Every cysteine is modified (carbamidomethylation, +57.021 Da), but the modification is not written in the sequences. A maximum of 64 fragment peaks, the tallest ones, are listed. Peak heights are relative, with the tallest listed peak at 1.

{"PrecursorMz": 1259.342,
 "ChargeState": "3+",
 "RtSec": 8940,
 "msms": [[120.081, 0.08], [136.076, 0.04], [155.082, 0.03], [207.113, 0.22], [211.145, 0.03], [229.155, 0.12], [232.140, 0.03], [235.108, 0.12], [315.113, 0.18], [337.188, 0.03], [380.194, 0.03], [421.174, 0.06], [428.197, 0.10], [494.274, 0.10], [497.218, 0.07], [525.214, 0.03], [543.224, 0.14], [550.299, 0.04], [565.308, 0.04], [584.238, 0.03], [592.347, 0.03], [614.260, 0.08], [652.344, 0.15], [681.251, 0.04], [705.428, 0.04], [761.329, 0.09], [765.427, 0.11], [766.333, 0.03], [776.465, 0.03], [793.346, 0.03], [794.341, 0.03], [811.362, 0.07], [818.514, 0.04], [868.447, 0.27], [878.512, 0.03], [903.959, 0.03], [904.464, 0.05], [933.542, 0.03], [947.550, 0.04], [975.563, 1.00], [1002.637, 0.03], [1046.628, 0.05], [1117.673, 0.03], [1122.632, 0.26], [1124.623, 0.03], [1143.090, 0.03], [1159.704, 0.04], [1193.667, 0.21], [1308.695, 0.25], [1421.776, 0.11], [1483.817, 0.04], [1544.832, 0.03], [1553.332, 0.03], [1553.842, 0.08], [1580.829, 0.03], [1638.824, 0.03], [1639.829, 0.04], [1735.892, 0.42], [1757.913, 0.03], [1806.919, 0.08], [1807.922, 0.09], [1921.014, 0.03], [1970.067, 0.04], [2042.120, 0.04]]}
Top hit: SFADYNLLDLLLIHEVLAPGCLDAFPLLSAYVGR (very likely)
Formula: C176H271N41O49S
Cleavages seen: 20 of 33
From protein: Glutathione S-transferase P (GSTP1, P09211)
Position in protein: 150-183
Organism: Homo sapiens
Precursor neutral mass: 3775.004 Da
Order not shown by the fragments: S1-F2, A3-D4, N6-L7, L8-I13, H14-E15, V16-L17, G20-C21, Y31-V32, G33-R34
Fragment ions: [(120.081, "imm F"), (136.076, "imm Y"), (155.082, "internal PG"), (207.113, "a_2+"), (211.145, "internal PL"), (232.140, "y_2+"), (235.108, "b_2+"), (315.113, "internal PGC"), (380.194, "internal IHE"), (421.174, "b_4+"), (428.197, "internal PGCL"), (494.274, "y_4+"), (543.224, "internal PGCLD"), (565.308, "y_5+"), (584.238, "b_5+"), (614.260, "internal PGCLDA"), (652.344, "y_6+"), (681.251, "b_6-NH3+"), (765.427, "y_7+"), (793.346, "b_7-H2O+"), (794.341, "b_7-NH3+"), (811.362, "b_7+"), (868.447, "y_16++"), (878.512, "y_8+"), (903.959, "y_17++"), (904.464, "y_17++ isotope"), (975.563, "y_9+"), (1122.632, "y_10+"), (1143.090, "y_21++"), (1193.667, "y_11+"), (1308.695, "y_12+"), (1421.776, "y_13+"), (1638.824, "y_15+"), (1639.829, "y_15+ isotope"), (1735.892, "y_16+"), (1757.913, "b_15+"), (1806.919, "y_17+"), (1807.922, "y_17+ isotope"), (1970.067, "b_17+")]

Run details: Material from Homo sapiens was analysed. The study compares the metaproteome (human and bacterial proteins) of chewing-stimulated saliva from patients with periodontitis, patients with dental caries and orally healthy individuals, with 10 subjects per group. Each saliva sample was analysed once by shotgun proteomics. Sample details: material: stimulated saliva; extract: LysC and trypsin digest; method: nano-LC C18 reversed phase, Q Exactive HF, top12 DDA HCD. The spectra were recorded with HCD fragmentation.